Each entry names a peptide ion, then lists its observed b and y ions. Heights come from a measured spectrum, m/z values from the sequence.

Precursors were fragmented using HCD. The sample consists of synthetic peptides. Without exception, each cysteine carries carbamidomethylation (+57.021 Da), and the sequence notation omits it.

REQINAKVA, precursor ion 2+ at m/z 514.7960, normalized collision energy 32
840.4686: 47 b7, 712.3737: 100 b6, 641.3365: 40 b5, 527.2936: 20 b4, 470.2722: 95 b8++, 420.7379: 5 b7++,
414.2096: 12 b3, 356.6905: 7 b6++, 321.1719: 5 b5++, 317.2183: 5 y3, 189.1234: 17 y2

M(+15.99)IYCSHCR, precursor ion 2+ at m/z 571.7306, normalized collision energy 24
882.3345: 100 y6, 808.3116: 7 b6, 719.2712: 39 y5, 559.2405: 16 y4, 472.2085: 12 y3, 441.6709: 43 y6++,
424.1901: 21 b3, 335.1496: 15 y2, 261.1267: 30 b2, 175.1190: 8 y1

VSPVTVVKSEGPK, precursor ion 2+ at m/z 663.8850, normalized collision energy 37
1140.6624: 14 y11, 1043.6095: 21 y10, 944.5411: 100 y9, 843.4935: 35 y8, 744.4250: 48 y7, 645.3566: 39 y6,
614.3508: 16 y12++, 570.8348: 37 y11++, 522.3084: 9 y10++, 517.2617: 31 y5, 484.2766: 3 b5, 472.7742: 21 y9++,
430.2296: 7 y4, 422.2504: 4 y8++, 301.1870: 24 y3, 284.1605: 10 b3, 244.1656: 7 y2, 187.1077: 9 b2,
147.1128: 7 y1